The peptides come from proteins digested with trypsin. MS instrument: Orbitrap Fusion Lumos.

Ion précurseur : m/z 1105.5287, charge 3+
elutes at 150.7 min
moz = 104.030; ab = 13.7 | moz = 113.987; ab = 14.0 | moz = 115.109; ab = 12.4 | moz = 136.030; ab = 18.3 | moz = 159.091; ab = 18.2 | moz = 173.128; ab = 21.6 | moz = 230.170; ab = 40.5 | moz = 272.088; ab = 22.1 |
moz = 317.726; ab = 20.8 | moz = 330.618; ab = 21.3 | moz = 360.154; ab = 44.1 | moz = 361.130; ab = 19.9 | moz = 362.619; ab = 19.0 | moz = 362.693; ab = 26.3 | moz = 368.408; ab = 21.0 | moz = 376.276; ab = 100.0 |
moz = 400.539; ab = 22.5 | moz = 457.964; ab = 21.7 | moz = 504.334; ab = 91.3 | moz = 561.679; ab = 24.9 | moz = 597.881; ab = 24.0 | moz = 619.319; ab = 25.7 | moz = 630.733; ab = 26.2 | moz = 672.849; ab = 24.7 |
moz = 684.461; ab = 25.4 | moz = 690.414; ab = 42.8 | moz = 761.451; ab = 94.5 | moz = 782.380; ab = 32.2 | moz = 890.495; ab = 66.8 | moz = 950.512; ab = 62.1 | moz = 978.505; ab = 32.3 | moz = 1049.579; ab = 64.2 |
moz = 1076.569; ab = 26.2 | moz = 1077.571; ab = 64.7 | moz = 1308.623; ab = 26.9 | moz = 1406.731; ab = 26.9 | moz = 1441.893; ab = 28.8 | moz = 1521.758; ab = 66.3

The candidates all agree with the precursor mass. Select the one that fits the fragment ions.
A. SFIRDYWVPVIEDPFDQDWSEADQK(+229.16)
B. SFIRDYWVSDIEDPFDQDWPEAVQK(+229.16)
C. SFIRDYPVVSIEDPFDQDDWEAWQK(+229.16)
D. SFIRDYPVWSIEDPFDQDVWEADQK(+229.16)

The answer is SFIRDYPVVSIEDPFDQDDWEAWQK(+229.16), option C.

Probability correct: 99%
Explained peaks: 159.09 = imm. W, 230.17 = cleaved tag, 360.15 = int(DPF), 376.28 = y1, 504.33 = y2, 619.32 = b5, 690.41 = y3, 761.45 = y4, 782.38 = b6, 890.50 = y5, 950.51 = a8, 978.51 = b8, 1049.58 = a9, 1076.57 = y6, 1077.57 = b9, 1406.73 = b12, 1521.76 = b13